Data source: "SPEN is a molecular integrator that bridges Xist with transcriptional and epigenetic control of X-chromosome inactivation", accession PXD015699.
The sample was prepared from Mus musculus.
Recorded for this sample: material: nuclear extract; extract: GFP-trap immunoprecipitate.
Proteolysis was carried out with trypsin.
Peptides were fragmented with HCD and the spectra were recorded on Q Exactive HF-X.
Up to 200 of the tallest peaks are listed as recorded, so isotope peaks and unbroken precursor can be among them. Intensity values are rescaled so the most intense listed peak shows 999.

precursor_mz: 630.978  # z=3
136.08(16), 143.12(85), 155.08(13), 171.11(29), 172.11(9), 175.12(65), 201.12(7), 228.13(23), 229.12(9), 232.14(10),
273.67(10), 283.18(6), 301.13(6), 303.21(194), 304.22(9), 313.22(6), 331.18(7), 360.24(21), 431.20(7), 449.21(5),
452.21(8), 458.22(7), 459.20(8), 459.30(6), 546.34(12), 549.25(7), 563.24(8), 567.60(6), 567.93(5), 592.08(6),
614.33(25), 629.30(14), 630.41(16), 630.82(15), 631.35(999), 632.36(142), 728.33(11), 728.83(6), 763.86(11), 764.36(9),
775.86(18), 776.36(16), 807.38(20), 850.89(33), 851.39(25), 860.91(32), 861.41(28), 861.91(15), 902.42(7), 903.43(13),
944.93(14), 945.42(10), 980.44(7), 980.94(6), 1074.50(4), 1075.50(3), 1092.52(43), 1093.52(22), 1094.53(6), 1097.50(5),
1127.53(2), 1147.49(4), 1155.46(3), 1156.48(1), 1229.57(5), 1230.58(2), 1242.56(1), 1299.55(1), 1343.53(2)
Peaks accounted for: y11 = 1092.52 | y12 +H = 1229.57 | y15++ +SAY = 775.86 | y17++ +GL = 860.91 | b2 +GI = 171.11 | b3 +G = 228.13 | y11-H2O = 1074.50 | a2 = 143.12 | int(SAYH) = 459.20 | imm(Y) = 136.08 | y15++ isotope = 776.36 | y17++ isotope = 861.41 | y17++ 2nd isotope = 861.91 | y11-H2O isotope = 1075.50 | y11 isotope = 1093.52 | y11 2nd isotope = 1094.53 | y12 isotope = 1230.58
Best candidate: GIGLSAYHPTTENAGTSSK (confidence 0.90)
Molecular formula: C80H127N23O30 | Monoisotopic mass: 1889.9119 Da | Share of listed intensity explained: 16% | Protein's organism: Mus musculus | Residues the ladder does not order: G1-I2, S5-Y7, P9-K19